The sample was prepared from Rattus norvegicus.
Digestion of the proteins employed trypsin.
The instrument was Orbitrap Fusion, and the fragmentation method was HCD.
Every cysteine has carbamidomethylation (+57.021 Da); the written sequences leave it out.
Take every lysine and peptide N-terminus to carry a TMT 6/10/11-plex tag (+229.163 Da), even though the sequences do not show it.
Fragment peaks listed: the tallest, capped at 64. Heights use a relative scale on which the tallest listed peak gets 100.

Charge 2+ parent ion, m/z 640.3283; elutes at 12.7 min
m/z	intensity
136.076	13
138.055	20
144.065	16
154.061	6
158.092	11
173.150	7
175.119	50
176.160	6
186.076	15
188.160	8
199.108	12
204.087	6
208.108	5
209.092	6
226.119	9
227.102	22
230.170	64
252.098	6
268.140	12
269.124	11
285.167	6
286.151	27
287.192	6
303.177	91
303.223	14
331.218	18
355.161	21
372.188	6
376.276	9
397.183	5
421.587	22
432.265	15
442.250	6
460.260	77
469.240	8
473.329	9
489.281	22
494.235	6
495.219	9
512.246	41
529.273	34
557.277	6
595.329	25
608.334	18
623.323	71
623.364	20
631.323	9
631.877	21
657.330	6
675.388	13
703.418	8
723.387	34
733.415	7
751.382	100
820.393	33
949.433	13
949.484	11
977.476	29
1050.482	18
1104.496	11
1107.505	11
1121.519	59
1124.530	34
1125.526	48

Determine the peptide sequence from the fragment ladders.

Precursor record: m/z 640.3283 | charge 2+ | neutral mass 1278.642 Da.

y series, read from the C-terminus, beginning at water plus a proton (19.018):
y1 175.119: +156.101 = R
y2 303.177: +128.058 = Q
y4 529.273: +226.096 = a gap that fits E + P (order open)
y5 657.330: +128.057 = Q
y6 820.393: +163.063 = Y
y7 949.433: +129.040 = E
What remains between the final y ion and the whole peptide (MH+)? 330.22 = T with the terminal +229.16

With a proton (1.007) as the starting point, the b ladder from the N-terminus reads:
b1 331.218: +330.211 = T with the terminal +229.16
b2 460.260: +129.042 = E
b3 623.323: +163.063 = Y
b4 751.382: +128.059 = Q
b6 977.476: +226.094 = a gap that fits E + P (order open)
From the final b ion to the whole peptide (MH+ minus water): 284.16 = a gap that fits Q + R (order open)

Result: TEYQ(226.094 Da)QR, incomplete where a mass is shown.

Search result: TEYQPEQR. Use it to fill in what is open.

226.094 Da is PE, whose residues add up to 226.095.
The whole peptide comes to 1278.641 Da, against 1278.642 measured.

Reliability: high
Peaks accounted for: 175.119 -> y1, 303.177 -> y2, 529.273 -> y4, 657.330 -> y5, 820.393 -> y6, 949.433 -> y7, 331.218 -> b1, 460.260 -> b2, 623.323 -> b3, 751.382 -> b4, 977.476 -> b6, 158.092 -> y1-NH3, 285.167 -> y2-H2O, 286.151 -> y2-NH3, 512.246 -> y4-NH3, 442.250 -> b2-H2O, 303.223 -> a1, 432.265 -> a2, 595.329 -> a3, 723.387 -> a4, 949.484 -> a6, 631.323 -> prec-H2O²⁺, 199.108 -> int PE-CO, 209.092 -> int PE-H2O, 226.119 -> int QP, 227.102 -> int PE, 355.161 -> int QPE, 136.076 -> immonium Y, 230.170 -> intact tag